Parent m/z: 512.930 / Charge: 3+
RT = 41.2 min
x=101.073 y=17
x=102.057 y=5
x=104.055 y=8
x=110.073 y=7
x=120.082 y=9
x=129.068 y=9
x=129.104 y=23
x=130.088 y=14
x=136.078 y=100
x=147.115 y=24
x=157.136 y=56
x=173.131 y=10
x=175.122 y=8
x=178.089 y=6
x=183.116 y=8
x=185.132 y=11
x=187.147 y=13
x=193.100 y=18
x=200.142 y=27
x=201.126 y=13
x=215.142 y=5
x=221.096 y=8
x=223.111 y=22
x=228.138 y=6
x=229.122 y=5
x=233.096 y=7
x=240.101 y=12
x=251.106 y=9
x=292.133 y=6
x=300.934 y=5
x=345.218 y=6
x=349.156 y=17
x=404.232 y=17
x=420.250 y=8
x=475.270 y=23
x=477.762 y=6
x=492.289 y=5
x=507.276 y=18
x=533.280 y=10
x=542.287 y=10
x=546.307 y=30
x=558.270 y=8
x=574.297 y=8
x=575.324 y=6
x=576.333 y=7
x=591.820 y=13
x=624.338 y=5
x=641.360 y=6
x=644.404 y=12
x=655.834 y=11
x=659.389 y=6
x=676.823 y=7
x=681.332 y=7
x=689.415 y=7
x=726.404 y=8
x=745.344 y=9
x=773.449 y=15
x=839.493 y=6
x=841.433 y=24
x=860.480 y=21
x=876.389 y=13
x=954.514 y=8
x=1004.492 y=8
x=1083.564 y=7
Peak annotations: y1 147.12 | y3 345.22 | y4 492.29 | y7 841.43 | y8 1004.49 | y11^2+ 676.82 | b2 185.13 | b5 533.28 | y1-H2O 129.10 | y1-NH3 130.09 | y9-NH3^2+ 558.27 | a2 157.14 | GYQ internal 349.16 | Imm-Q 101.07 | Imm-H 110.07 | Imm-F 120.08 | Imm-Y 136.08
Best match: AIGYQYPHDFPTK 99%
Formula: C73H101N17O20 | Share of listed intensity explained: 41% | Bond coverage: 6 of 12 | Neutral mass: 1535.768 Da
Probably mixed in: QQVVEDLYRPYK, charge 3, m/z 513.28; its peaks: y5 726.40 | y6 839.49 | y7 954.51 | y8 1083.56

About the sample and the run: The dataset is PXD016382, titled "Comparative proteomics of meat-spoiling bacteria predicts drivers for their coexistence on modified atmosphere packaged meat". Conditions of this sample: material: bacterial cells; medium: meat simulation medium; time: exponential growth phase. The proteins had been digested by trypsin. For these measurements the instrument was Q Exactive HF-X and fragmentation was done by HCD.